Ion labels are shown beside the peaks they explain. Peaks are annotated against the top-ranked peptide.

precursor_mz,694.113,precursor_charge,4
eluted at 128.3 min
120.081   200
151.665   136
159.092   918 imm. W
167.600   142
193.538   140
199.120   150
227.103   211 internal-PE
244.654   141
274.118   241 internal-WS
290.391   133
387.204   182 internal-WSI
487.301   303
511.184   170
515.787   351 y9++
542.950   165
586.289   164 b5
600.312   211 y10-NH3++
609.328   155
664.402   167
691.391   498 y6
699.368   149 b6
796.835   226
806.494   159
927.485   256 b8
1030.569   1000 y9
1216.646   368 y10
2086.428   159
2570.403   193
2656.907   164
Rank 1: SQQELLLDLMWSIWPELPAYGRK (0.90)
Chemical formula: C129H197N31O35S | Monoisotopic mass: 2772.4309 Da | Intensity explained: 61% | Precursor neutral mass: 2772.423 Da | Stretches of unproven order: S1-L5, L7-D8, L9-I13, P15-L17, P18-K23

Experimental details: Digestion protease: trypsin. Peptides were fragmented with HCD and the spectra were recorded on Orbitrap Exploris 480.